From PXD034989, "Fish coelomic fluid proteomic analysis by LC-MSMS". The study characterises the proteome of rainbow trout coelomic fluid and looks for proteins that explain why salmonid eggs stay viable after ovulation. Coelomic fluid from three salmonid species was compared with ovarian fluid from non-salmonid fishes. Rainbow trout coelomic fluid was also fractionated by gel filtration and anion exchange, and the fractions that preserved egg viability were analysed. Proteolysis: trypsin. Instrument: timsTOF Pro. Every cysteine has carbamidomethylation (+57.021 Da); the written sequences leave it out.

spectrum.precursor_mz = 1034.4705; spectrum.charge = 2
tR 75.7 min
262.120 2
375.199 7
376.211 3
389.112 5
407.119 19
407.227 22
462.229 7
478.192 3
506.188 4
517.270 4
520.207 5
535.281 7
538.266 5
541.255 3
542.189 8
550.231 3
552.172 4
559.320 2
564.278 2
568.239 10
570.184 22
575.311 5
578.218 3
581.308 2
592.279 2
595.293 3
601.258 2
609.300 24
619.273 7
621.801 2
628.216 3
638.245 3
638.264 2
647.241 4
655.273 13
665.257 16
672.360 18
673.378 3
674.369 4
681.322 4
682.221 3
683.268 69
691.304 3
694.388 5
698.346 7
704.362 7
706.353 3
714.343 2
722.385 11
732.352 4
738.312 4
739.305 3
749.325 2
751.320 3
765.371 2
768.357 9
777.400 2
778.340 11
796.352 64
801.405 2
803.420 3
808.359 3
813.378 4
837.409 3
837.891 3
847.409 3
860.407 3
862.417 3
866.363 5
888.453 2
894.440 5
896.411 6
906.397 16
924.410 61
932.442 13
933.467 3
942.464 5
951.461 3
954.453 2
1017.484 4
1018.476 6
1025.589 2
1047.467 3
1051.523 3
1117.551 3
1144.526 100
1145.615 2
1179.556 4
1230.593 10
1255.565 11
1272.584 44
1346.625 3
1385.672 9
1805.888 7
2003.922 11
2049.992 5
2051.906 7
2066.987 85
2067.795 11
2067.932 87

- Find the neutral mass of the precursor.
  (m/z − 1.00728) × 2 = 2066.926 Da.

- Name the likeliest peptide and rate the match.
  1) DSGM[Oxidation]YLIQPDSFYQPYK | confident, 99%

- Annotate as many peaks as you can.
  y3 407.23 | y4 535.28 | y5 698.35 | y7 932.44 | y8 1047.47 | y9 1144.53 | y10 1272.58 | y11 1385.67 | b4 407.12 | b5 570.18 | b6 683.27 | b7 796.35 | b8 924.41 | y5-NH3 681.32 | y10-NH3 1255.57 | y14-NH3^2+ 896.41 | b4-H2O 389.11 | b5-CH4SO 506.19 | b5-H2O 552.17 | b6-CH4SO 619.27 | b6-H2O 665.26 | b7-CH4SO 732.35 | b7-H2O 778.34 | b8-CH4SO 860.41 | b8-H2O 906.40 | a5 542.19 | a6 655.27 | a7 768.36 | prec 2067.93 | int PDSFYQ 738.31

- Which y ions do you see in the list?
  y3, y4, y5, y7, y8, y9, y10 and y11.

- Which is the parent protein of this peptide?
  Fibrinogen beta chain (LOC110531328, A0A8C7QGH4, Oncorhynchus mykiss), residues 248 to 264.